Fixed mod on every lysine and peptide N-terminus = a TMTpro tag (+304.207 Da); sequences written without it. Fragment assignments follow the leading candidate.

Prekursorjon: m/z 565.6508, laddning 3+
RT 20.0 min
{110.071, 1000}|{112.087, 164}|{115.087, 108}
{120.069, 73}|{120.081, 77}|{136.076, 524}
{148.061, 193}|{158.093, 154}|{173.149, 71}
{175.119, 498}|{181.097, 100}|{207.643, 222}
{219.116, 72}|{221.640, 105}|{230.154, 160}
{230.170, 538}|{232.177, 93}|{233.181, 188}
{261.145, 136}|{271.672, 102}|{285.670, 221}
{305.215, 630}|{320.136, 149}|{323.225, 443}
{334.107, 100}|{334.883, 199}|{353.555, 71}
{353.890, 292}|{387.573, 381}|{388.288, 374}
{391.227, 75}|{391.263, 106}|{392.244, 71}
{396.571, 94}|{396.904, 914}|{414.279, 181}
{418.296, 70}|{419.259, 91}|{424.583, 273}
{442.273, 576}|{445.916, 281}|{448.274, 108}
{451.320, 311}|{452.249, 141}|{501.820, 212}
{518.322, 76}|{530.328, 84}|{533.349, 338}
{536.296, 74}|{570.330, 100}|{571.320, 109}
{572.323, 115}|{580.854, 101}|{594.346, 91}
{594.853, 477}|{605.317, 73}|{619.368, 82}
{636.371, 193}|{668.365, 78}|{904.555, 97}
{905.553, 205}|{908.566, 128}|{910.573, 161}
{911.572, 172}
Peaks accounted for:
- 148.06: y1
- 261.15: y2
- 442.27: b1
- 221.64: b1(2+)
- 570.33: b2
- 285.67: b2(2+)
- 501.82: b3(2+)
- 530.33: b4(2+)
- 594.85: b5(2+)
- 668.37: b6(2+)
- 414.28: a1
- 334.11: GEM[Oxidation] internal
- 110.07: imm(H)
- 305.22: cleaved tag
Best hit: HQKGEM[Oxidation]VLE
Confidence in the match: 0.99
Other contenders: -
Modified residues: oxidation on M6
Calculated monoisotopic mass: 1693.9318 Da
Bonds covered: 8 of 8
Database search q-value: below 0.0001
Observed mass: 1693.931 Da
Residues whose order the peaks leave open: none

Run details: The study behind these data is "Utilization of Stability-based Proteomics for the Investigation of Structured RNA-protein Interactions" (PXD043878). The sample derives from Homo sapiens. Conditions of this sample: strain: LNCaP; material: nuclear lysate. Proteolysis was carried out with trypsin. Run on Orbitrap Exploris 480, fragmented with HCD.